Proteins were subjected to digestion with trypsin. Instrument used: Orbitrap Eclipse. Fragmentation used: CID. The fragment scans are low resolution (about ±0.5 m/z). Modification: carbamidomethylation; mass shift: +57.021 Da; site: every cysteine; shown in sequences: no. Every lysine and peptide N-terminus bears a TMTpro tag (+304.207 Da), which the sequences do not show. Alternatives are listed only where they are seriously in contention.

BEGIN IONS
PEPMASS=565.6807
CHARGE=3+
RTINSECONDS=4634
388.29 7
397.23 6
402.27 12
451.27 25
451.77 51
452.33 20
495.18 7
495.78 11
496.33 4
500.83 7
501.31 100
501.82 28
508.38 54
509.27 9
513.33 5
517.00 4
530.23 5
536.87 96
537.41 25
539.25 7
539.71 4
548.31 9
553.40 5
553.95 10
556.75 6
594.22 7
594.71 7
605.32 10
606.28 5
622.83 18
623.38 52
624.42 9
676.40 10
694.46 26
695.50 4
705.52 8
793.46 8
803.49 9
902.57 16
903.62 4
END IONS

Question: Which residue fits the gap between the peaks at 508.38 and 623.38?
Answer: The spacing of 115.00 matches aspartate (D), whose residue mass is 115.03.

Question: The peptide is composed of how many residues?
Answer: 12 residues.

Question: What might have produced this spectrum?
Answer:
1. LGGSLAVVADGK (confidence 99%)

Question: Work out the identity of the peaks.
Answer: 397.23 y5++ | 402.27 b6++ | 451.27 y1 | 451.77 b7++ | 501.31 b8++ | 508.38 y2 | 509.27 y2 13C | 536.87 b9++ | 605.32 y3-H2O | 606.28 y3-H2O 13C | 622.83 b11++ | 623.38 y3 | 624.42 y3 13C | 676.40 y4-H2O | 694.46 y4 | 695.50 y4 13C | 793.46 y5 | 803.49 b6 | 902.57 b7 | 903.62 b7 13C

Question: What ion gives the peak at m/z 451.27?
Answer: The identity of the m/z 451.27 peak is y1: the last residue (K), charge 1+.

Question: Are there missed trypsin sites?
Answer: No missed cleavages.

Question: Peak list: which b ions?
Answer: b6, b7, b8, b9 and b11.